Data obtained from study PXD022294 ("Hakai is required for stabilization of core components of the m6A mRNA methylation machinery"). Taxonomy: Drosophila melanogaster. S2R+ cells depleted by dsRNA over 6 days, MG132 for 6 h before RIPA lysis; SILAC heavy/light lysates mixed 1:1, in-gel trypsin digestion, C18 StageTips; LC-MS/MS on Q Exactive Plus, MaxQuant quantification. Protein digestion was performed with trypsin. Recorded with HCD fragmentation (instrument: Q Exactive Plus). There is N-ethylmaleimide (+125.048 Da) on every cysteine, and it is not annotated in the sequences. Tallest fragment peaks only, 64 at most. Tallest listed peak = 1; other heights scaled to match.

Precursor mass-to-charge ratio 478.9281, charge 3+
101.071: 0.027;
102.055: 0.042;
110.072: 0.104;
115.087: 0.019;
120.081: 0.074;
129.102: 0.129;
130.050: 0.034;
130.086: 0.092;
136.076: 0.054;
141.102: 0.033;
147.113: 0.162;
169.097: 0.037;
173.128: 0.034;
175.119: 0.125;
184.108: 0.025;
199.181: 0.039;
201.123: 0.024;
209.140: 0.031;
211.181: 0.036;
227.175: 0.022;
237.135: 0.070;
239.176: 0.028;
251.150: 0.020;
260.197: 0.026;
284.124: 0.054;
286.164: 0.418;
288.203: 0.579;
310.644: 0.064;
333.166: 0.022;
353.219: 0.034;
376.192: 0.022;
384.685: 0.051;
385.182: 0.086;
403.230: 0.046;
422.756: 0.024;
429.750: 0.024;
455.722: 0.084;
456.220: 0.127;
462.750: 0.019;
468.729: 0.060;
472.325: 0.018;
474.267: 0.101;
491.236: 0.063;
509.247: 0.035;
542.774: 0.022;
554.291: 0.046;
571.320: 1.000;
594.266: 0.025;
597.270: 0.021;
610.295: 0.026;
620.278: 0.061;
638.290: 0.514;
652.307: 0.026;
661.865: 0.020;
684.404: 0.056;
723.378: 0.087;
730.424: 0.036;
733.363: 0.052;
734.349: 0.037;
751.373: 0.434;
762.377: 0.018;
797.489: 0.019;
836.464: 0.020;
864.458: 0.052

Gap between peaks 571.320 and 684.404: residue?
The gap comes to 113.084. The residue that fits is leucine or isoleucine (L/I), residue mass 113.084.

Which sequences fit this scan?
1) HVNGTELLPADLR | 99%

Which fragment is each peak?
175.119 -> y1, 288.203 -> y2, 403.230 -> y3, 474.267 -> y4, 571.320 -> y5, 286.164 -> y5++, 684.404 -> y6, 797.489 -> y7, 237.135 -> b2, 509.247 -> b5, 638.290 -> b6, 751.373 -> b7, 376.192 -> b7++, 864.458 -> b8, 554.291 -> y5-NH3, 333.166 -> b3-H2O, 491.236 -> b5-H2O, 620.278 -> b6-H2O, 310.644 -> b6-H2O++, 733.363 -> b7-H2O, 734.349 -> b7-NH3, 209.140 -> a2, 610.295 -> a6, 723.378 -> a7, 836.464 -> a8, 141.102 -> internal-PA-CO, 169.097 -> internal-PA, 199.181 -> internal-LL-CO, 227.175 -> internal-LL, 284.124 -> internal-PAD, 102.055 -> immonium E, 110.072 -> immonium H